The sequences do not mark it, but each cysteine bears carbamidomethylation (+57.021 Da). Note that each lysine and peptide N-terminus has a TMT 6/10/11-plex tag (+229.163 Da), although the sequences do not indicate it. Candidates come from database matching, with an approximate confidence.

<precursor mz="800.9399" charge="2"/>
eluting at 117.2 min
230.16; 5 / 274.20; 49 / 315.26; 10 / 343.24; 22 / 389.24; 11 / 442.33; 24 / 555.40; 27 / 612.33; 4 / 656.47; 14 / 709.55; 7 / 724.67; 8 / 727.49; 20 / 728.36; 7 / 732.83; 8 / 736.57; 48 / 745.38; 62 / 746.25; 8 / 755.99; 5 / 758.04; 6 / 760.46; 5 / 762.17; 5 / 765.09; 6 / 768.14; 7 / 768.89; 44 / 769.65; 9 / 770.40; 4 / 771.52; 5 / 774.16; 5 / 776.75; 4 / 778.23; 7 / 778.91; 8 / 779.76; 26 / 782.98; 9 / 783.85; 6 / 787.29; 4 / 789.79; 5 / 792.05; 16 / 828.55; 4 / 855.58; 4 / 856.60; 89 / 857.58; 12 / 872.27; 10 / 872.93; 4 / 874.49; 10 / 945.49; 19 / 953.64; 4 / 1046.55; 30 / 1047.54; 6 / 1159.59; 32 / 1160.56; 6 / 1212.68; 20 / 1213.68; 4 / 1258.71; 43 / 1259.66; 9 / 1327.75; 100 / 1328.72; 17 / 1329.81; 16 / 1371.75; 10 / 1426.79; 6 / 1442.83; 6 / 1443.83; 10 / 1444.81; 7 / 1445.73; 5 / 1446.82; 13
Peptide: IVLTAEPSGDDVR
Reliability: 99%
Molecular formula: C66[13C]4H118N17[15N]O24 | Mass error: -1.2 ppm | Cleavages seen: 10 of 12 | Protein match: Collagen alpha-3(VI) chain (Col6a3, E9PWQ3) | Protein positions: 1134-1146 | Observed mass: 1599.865 Da | Cleavage: one end was not made by the enzyme | Order not fixed by the main ion series: S8-D10
Peak labels:
274.20 y2
389.24 y3
745.38 y7
874.49 y8
945.49 y9
1046.55 y10
1159.59 y11
1258.71 y12
343.24 b1
442.33 b2
555.40 b3
656.47 b4
727.49 b5
856.60 b6
953.64 b7
1212.68 b10
1327.75 b11
1426.79 b12
709.55 b5-H2O
315.26 a1
828.55 a6
792.05 parent-H2O++
746.25 y7 M+1
857.58 b6 M+1
1047.54 y10 M+1
1160.56 y11 M+1
1213.68 b10 M+1
1259.66 y12 M+1
1328.72 b11 M+1

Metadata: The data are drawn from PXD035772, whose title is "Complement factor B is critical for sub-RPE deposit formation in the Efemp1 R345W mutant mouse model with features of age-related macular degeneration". Taxon: Mus musculus. The peptides come from proteins digested with trypsin. Fragment spectra were generated by CID and measured on Orbitrap Fusion Lumos. The fragment scans are low resolution (about ±0.5 m/z).